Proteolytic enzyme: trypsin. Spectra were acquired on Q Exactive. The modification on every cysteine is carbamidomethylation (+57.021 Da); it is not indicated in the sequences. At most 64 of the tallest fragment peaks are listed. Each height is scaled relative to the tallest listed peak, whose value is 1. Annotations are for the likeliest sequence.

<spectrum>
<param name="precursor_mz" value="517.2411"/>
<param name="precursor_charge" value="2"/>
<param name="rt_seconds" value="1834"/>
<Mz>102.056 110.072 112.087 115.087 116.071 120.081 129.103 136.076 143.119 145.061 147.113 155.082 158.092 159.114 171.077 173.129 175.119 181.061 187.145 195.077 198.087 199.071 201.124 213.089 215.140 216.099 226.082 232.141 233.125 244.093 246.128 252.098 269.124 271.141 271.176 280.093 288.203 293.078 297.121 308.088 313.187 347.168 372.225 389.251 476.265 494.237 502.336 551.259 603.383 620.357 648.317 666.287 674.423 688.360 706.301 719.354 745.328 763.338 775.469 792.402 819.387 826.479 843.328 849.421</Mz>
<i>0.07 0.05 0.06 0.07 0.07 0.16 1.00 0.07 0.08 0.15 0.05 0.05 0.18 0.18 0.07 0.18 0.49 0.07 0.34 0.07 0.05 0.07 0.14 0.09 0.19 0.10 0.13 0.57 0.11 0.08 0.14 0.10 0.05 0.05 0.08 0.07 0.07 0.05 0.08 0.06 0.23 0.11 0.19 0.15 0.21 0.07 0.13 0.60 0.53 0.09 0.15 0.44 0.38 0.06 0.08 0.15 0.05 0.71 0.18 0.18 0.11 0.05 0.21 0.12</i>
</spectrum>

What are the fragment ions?
175.12: y1 +R, 288.20: y2 +L, 476.27: y4 +MG, 648.32: y6 +GD, 719.35: y7 +A, 244.09: b2 +EN, 158.09: y1-NH3, 271.18: y2-NH3, 226.08: b2-H2O, 297.12: b3-H2O, 102.06: a1, 216.10: a2, 112.09: immonium R-NH3

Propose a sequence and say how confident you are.
ENAAGDMGLR 99%

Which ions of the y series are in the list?
y1, y2, y4, y6 and y7.

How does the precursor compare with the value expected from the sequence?
Using the theoretical m/z of 517.2402, one obtains an error of +1.7 ppm.

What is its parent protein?
SPOR domain-containing protein (HMPREF9195_00815, A0AA87NR98, Treponema medium), residues 345 to 354.